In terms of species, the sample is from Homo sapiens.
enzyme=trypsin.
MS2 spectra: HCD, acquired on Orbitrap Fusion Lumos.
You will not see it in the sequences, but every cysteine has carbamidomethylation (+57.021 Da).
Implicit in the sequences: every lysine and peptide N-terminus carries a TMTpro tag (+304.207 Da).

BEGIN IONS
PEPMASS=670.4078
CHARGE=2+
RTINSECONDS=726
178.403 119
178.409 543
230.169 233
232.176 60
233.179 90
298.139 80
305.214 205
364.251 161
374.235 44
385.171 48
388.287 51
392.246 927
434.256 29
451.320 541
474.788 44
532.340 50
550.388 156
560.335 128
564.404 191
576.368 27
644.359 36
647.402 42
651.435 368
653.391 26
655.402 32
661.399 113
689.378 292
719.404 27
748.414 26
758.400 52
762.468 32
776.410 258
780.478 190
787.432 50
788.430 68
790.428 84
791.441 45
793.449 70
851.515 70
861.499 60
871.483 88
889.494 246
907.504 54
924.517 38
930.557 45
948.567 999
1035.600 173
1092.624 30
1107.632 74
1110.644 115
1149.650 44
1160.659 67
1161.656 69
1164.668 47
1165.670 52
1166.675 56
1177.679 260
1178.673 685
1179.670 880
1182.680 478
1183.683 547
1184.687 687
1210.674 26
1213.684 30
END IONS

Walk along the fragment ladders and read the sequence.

Precursor m/z = 670.4078, charge = 2+, neutral mass = 1338.801 Da.

For the y series, read from the C-terminus and start from water plus a proton (19.018):
y1 451.320: +432.302 = K(+304.21)
y2 564.404: +113.084 = L/I
y3 651.435: +87.031 = S
y4 780.478: +129.043 = E
y5 851.515: +71.037 = A
y6 948.567: +97.052 = P
The last y ion falls 391.24 short of MH+, which corresponds to S with the terminal +304.21

The b series goes from the N-terminus, and its starting value is a proton (1.007):
b1 392.246: +391.239 = S with the terminal +304.21
b3 560.335: +168.089 = possibly A + P
b4 689.378: +129.043 = E
b5 776.410: +87.032 = S
b6 889.494: +113.084 = L/I
Difference between MH+ less water and the last b ion: 432.30 = K(+304.21)

The match is the peptide SPAESIK. Its calculated mass is 1338.800 Da. The mass differences alone cannot distinguish L from I.

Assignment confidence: 99%
Assigned peaks: 948.567 [y6] | 392.246 [b1] | 451.320 [y1] | 651.435 [y3] | 689.378 [b4] | 776.410 [b5] | 889.494 [b6] | 305.214 [whole tag] | 564.404 [y2] | 780.478 [y4] | 364.251 [a1] | 560.335 [b3] | 661.399 [prec-H2O²⁺] | 871.483 [b6-H2O] | 298.139 [internal-PAE] | 851.515 [y5] | 861.499 [a6] | 758.400 [b5-H2O] | 532.340 [a3] | 385.171 [internal-PAES] | 930.557 [y6-H2O] | 474.788 [y6²⁺] | 762.468 [y4-H2O] | 748.414 [a5]